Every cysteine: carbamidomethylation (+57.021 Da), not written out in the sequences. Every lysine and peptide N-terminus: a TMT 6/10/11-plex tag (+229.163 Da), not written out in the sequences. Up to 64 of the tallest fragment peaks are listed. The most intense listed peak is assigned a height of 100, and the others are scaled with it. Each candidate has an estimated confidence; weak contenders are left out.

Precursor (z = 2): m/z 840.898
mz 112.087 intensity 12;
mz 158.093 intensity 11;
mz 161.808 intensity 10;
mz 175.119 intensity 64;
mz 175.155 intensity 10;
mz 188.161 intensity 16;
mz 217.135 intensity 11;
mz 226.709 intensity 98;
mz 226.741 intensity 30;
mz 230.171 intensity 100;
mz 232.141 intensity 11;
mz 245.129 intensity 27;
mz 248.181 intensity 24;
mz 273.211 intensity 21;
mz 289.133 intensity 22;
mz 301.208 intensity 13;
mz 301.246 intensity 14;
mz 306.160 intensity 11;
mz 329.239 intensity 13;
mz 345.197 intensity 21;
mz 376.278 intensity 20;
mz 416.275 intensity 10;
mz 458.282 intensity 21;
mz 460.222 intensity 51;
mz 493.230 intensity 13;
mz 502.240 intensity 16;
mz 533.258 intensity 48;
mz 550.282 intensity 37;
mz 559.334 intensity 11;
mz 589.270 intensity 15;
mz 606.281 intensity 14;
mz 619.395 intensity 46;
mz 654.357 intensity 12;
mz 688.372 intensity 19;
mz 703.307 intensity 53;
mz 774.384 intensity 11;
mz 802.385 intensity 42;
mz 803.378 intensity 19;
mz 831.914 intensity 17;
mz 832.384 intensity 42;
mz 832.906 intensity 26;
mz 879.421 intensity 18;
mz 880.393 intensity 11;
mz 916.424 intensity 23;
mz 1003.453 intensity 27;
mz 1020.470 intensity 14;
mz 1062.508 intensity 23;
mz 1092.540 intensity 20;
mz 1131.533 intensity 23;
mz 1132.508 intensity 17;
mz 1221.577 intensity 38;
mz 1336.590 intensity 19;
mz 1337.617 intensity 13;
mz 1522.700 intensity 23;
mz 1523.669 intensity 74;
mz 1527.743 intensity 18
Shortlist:
  DDENVNSQPFMR (90%)
Mods: only the fixed ones
Formula: C67[13C]4H110N19[15N]O25S
Calculated monoisotopic mass: 1679.7776 Da
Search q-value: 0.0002
Assignments: 112.087 -> immonium R-NH3, 158.093 -> y1-NH3, 175.119 -> y1, 217.135 -> internal PF-CO, 230.171 -> tag ion, 245.129 -> internal PF, 289.133 -> y2-NH3, 306.160 -> y2, 345.197 -> b1, 460.222 -> b2, 533.258 -> y4-NH3, 550.282 -> y4, 589.270 -> b3, 703.307 -> b4, 774.384 -> a5, 802.385 -> b5, 803.378 -> b5 isotope, 831.914 -> precursor-H2O++, 832.384 -> precursor-NH3++, 879.421 -> y7, 916.424 -> b6, 1003.453 -> b7, 1092.540 -> y9, 1131.533 -> b8, 1221.577 -> y10, 1336.590 -> y11

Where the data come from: The sample comes from Arabidopsis thaliana. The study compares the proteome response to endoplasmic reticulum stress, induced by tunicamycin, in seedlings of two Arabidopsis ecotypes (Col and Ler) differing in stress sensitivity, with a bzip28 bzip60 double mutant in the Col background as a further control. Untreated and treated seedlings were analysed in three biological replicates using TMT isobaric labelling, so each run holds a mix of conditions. Sample conditions: material: whole seedlings. Digested with trypsin. Instrument and fragmentation method: Q Exactive, HCD.